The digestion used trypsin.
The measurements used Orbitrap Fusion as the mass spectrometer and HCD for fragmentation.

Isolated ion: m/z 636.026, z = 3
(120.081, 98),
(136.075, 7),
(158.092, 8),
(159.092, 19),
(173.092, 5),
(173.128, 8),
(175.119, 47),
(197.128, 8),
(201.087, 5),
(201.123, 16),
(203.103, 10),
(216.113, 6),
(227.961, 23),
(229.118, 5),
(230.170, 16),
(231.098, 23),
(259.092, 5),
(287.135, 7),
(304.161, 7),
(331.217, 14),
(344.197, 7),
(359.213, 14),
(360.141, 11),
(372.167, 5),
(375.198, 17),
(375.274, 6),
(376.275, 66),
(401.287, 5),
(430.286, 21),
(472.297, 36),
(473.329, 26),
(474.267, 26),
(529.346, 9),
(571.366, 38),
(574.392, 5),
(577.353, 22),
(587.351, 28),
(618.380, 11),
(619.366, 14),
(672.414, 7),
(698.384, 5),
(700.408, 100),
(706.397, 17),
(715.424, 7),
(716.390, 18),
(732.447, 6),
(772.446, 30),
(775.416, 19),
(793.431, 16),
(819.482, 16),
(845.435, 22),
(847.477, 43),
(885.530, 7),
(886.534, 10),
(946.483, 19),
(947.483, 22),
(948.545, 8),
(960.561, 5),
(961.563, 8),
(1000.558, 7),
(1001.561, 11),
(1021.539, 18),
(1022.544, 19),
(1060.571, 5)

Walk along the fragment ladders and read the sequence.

For precursor m/z 636.026 and charge 3+: neutral mass 1905.056 Da.

y series | from C-terminus | start H2O + H+ (19.018):
y1 175.119: +156.101 = R
y3 401.287: +226.168 = a gap consistent with L/I + L/I
y4 529.346: +128.059 = Q
y5 715.424: +186.078 = W
y6 772.446: +57.022 = G
y7 885.530: +113.084 = L/I
y8 1000.558: +115.028 = D
Difference between MH+ and the last y ion: 905.51 = a gap, left open

In the b series, reading runs from the N-terminus and begins at a proton (1.007):
b1 331.217: +330.210 = T with the terminal +229.16
b2 430.286: +99.069 = V
b3 577.353: +147.067 = F
b4 706.397: +129.044 = E
b5 793.431: +87.034 = S
b7 1021.539: +228.108 = maybe D + L/I, or E + V, or M + P; order not shown

Given the precursor mass, the b ion at 793.431 and the y ion at 1000.558 break bonds that are 113.08 apart: L/I

The steps fix [+229.1629]-TVFESLDLGWQ[gap 226.168]R, where a mass stands for residues that they leave open. Each L may be isoleucine.

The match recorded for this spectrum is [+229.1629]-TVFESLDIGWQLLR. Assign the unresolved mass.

The gap of 226.168 is LL, calculated 226.168.
The peptide's calculated mass is 1905.056 Da.

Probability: 0.99
Peak identities: immonium F = 120.081, y1 = 175.119, y6 = 772.446, b3 = 577.353, b2 = 430.286, immonium W = 159.092, b5-H2O = 775.416, b7 isotope = 1022.544, b7 = 1021.539, b4 = 706.397, intact tag = 230.170, b5 = 793.431, b1 = 331.217, y4 = 529.346, y1-NH3 = 158.092, y7 = 885.530, y5 = 715.424, y8 = 1000.558, int GWQ = 372.167, y3 = 401.287